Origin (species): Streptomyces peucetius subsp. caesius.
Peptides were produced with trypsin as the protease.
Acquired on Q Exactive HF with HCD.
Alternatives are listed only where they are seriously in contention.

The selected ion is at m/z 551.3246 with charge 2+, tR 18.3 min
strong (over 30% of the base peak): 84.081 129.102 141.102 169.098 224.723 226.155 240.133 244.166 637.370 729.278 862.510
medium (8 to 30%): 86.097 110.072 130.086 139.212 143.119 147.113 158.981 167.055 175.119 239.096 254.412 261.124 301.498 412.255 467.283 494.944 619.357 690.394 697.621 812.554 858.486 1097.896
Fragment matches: y1 = 147.113, y2 = 244.166, y4 = 412.255, y7 = 637.370, y9 = 862.510, y10++ = 467.283, b2 = 169.098, b3 = 240.133, b7 = 619.357, b8 = 690.394, b10 = 858.486, y1-H2O = 129.102, y1-NH3 = 130.086, y2-H2O = 226.155, a2 = 141.102, immonium K-NH3 = 84.081
Best hit: PAAPKPGAPAPK, near certain
Modified residues: none | Elemental formula: C51H84N14O13 | Monoisotopic mass: 1100.6342 Da | Precursor mass error: +0.4 ppm | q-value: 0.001 | Protein match: Translation initiation factor IF-2 (infB, A0ABY6IDD9) | Position in protein: 86-97 | Protein's organism: Streptomyces peucetius | Precursor neutral mass: 1100.635 Da | Residues the ladder does not order: P1-A2, P4-K5, P6-G7, P9-A10